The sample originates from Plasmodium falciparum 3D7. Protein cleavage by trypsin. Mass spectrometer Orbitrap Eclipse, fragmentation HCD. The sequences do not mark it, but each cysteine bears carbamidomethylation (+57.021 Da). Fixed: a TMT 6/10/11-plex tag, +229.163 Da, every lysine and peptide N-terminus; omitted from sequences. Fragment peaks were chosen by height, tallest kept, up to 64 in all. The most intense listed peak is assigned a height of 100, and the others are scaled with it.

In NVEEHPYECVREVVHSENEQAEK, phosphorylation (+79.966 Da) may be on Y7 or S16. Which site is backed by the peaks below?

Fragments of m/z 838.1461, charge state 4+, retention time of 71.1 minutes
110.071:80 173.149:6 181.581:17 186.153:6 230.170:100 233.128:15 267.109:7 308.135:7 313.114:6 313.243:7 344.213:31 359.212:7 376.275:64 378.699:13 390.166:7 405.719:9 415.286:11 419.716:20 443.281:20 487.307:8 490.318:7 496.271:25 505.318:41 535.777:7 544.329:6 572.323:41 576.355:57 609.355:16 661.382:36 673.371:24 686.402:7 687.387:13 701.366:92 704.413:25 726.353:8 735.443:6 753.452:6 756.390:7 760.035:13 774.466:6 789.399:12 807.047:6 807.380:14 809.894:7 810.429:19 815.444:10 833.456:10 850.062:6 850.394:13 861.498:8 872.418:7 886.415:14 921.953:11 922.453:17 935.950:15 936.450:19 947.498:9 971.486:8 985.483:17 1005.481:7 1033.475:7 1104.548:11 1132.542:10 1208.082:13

Site: S16. Peptide: NVEEHPYECVREVVHS[+79.9663]ENEQAEK. Evidence: b12++ at 886.415, b13++ at 935.950 and b14++ at 985.483. Fits S16. Does not fit Y7.

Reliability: firm
What each peak is: tag ion 230.170; b4 701.366; H immonium 110.071; y1 376.275; y3 576.355; b3 572.323; y2 505.318; b1 344.213; y4 704.413; a4 673.371; b2 443.281; b5++ 419.716; b13++ isotope 936.450; b14++ 985.483; b13++ 935.950; b12++ 886.415; y4-NH3 687.387; a2 415.286; y5 833.456; y5-H2O 815.444; y6 947.498; y2-H2O 487.307; PYE internal 390.166; EH internal 267.109; y4-H2O 686.402; a3 544.329